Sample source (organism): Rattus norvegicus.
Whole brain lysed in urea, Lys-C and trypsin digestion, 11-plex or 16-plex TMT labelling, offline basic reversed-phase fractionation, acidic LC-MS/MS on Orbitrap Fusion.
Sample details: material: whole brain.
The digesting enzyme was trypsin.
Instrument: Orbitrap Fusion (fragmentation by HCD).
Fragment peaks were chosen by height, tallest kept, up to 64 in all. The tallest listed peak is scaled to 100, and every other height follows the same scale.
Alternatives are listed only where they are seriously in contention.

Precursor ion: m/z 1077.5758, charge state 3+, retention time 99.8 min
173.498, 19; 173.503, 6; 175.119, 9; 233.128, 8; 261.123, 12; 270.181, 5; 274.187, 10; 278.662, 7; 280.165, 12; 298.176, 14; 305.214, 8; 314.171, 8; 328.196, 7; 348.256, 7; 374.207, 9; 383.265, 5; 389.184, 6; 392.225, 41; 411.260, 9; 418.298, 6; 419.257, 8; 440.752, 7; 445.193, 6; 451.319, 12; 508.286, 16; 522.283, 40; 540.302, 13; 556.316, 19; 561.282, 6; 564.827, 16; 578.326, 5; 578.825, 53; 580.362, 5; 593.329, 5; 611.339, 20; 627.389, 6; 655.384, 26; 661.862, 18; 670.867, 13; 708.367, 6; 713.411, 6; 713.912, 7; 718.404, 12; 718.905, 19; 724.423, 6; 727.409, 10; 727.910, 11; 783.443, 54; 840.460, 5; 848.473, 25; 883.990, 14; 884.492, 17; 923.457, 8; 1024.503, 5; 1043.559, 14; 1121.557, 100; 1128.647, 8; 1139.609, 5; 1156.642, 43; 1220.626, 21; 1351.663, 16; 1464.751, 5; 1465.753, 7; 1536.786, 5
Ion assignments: [(175.12, "y1+ +R"), (274.19, "y2+ +V"), (708.37, "y6+"), (923.46, "y8+ +SQ"), (1024.50, "y9+ +T"), (1121.56, "y10+ +P"), (561.28, "y10++"), (1220.63, "y11+ +V"), (1351.66, "y12+ +M"), (1464.75, "y13+ +L"), (419.26, "b1+ +(+304.21)-N"), (556.32, "b2+ +H"), (278.66, "b2++"), (655.38, "b3+ +V"), (328.20, "b3++"), (783.44, "b4+ +Q"), (392.23, "b4++"), (440.75, "b5++ +P"), (1043.56, "b6+ +Y"), (522.28, "b6++"), (1156.64, "b7+ +I"), (578.83, "b7++"), (670.87, "b9++ +PS"), (727.41, "b10++ +I"), (848.47, "b12++ +LE"), (883.99, "b13++ +A"), (1139.61, "b7-NH3+"), (661.86, "b9-H2O++"), (718.40, "b10-H2O++"), (627.39, "a3+"), (1128.65, "a7+"), (233.13, "internal-PY-CO"), (261.12, "internal-PY"), (280.17, "internal-IPS-H2O"), (298.18, "internal-IPS"), (314.17, "internal-LEA"), (374.21, "internal-PYI"), (389.18, "internal-QPY"), (411.26, "internal-IPSI"), (540.30, "internal-PSILE"), (611.34, "internal-PSILEA"), (305.21, "intact tag"), (718.91, "b10-H2O++ isotope"), (727.91, "b10++ isotope"), (884.49, "b13++ isotope"), (1465.75, "y13+ isotope")]
Likeliest peptide: (+304.21)-NHVQPYIPSILEALMVPTSQGFTEVR - 99%
Modified residues: a TMTpro tag on the N-terminus | Chemical formula: C140[13C]7H233N35[15N]2O42S | Calculated mass: 3229.7130 Da | Explained intensity: 85% | Bond coverage: 19 of 25 | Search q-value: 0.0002 | Protein: Protein Niban 2 (Niban2, B4F7E8) | Protein's organism: Rattus norvegicus | Measured neutral mass: 3229.706 Da